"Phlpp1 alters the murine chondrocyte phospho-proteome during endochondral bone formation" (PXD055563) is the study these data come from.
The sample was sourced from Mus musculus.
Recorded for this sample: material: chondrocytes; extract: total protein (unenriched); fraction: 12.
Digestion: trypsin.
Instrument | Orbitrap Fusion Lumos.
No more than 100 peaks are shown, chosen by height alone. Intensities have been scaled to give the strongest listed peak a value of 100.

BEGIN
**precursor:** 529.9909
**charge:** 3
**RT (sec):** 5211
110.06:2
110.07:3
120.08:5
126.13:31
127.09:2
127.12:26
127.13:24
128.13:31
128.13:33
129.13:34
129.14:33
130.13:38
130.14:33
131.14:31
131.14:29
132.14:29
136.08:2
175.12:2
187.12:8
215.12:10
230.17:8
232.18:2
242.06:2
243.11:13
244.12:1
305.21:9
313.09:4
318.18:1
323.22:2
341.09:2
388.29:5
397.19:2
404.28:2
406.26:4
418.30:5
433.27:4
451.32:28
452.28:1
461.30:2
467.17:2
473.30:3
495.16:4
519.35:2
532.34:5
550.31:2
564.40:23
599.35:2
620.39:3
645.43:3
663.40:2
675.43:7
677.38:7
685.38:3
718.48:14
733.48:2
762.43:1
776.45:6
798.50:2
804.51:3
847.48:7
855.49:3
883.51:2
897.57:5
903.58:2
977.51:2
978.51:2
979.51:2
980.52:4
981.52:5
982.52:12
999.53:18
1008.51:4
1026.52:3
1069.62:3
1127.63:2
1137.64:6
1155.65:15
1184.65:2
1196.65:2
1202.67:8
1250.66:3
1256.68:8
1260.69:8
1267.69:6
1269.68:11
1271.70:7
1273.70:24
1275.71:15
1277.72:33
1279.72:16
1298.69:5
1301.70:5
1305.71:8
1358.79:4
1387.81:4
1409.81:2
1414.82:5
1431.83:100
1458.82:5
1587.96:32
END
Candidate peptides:
1. [+304.2071]-TITIAVPDK[+304.2071], carrying a sodium ion in place of a proton (+21.982 Da) at an undetermined site | 40%
2. anything else | 60%
Observed mass: 1586.951 Da
Assigned peaks:
451.32  y1 +K[+304.2071]
685.38  y3 +PD[+21.9819]
855.49  y5 +AV
1069.62  y7 +TI
406.26  b1 +[+304.2071]-T
519.35  b2 +I
620.39  b3 +T
733.48  b4 +I
804.51  b5 +A
903.58  b6 +V
1137.64  b8 +PD[+21.9819]
1587.96  p
305.21  intact tag
126.13  reporter
127.12  reporter
127.13  reporter
128.13  reporter
128.13  reporter
129.13  reporter
129.14  reporter
130.13  reporter
130.14  reporter
131.14  reporter
131.14  reporter
132.14  reporter